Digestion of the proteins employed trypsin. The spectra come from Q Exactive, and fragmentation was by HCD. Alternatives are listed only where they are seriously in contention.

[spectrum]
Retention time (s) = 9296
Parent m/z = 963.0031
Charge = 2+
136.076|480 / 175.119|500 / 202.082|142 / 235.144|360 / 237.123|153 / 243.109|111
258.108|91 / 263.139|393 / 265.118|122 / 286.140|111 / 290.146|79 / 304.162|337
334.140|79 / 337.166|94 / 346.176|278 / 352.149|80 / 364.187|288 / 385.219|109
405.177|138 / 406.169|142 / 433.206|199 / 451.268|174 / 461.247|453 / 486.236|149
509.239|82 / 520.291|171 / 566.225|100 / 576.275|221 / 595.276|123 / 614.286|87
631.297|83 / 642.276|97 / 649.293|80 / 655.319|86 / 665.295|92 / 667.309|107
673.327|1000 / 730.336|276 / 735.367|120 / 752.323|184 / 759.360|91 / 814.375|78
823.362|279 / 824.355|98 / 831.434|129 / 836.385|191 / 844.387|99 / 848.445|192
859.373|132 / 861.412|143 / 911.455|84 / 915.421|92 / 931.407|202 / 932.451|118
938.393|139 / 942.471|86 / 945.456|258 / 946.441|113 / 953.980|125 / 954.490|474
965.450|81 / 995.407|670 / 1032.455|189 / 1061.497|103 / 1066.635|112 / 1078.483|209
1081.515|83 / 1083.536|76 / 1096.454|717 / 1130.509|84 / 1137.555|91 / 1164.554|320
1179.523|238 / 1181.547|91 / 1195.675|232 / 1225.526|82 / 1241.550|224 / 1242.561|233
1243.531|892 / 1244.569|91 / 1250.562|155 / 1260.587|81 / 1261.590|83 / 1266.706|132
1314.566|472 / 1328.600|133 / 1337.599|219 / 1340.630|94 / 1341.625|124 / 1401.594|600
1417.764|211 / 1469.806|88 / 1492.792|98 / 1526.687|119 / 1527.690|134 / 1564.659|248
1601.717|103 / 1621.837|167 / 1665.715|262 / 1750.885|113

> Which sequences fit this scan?
RVELALLAAEEAPEEER (0.99)

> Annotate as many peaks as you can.
y1: 175.119
y2: 304.162
b3: 385.219
y3: 433.206
y5-17: 642.276
y6: 730.336
y7: 859.373
precursor-18^2: 953.980
precursor-17^2: 954.490
b10: 1066.635
y10: 1130.509
b11: 1195.675
b12: 1266.706
b14: 1492.792
b15: 1621.837
b16: 1750.885

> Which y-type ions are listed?
y1, y2, y3, y6, y7 and y10.

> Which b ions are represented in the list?
b3, b10, b11, b12, b14, b15 and b16.

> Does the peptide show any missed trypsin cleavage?
n = 1; after R1.

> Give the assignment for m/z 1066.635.
The signal at m/z 1066.635 corresponds to b10, namely the first 10 residues (RVELALLAAE), charge 1+.